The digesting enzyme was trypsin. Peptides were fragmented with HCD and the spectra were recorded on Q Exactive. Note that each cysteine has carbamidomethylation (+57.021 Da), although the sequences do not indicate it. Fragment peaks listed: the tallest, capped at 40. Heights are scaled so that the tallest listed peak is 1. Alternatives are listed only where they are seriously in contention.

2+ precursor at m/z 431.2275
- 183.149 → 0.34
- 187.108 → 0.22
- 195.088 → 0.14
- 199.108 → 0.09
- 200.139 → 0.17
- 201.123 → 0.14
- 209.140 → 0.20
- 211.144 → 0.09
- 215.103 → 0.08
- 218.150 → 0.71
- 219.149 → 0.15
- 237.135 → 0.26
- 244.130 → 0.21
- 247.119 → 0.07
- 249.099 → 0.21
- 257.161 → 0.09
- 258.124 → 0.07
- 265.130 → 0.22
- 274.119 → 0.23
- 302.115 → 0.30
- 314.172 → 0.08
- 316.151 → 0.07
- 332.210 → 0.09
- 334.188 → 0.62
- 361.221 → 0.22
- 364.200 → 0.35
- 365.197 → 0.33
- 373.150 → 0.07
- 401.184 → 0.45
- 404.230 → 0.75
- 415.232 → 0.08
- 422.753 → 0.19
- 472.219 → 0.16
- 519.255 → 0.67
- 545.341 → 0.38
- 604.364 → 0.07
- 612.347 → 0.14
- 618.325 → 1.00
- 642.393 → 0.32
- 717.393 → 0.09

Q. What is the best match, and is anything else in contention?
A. SGVVDWAK (99%)

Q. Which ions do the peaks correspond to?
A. y2 (218.15), y3 (404.23), y4 (519.26), y5 (618.33), y6 (717.39), b3 (244.13), y2-18 (200.14), y2-17 (201.12), int. VVD (314.17), int. DWA (373.15), int. VDW (401.18), int. VDWA (472.22)

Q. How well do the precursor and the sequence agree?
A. The mass error is +1.4 ppm, as the calculated m/z is 431.2269.

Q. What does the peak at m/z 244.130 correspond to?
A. m/z 244.130 is labelled b3, which refers to the first 3 residues (SGV), charge 1+.

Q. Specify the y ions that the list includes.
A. y2, y3, y4, y5 and y6.

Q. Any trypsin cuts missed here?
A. No.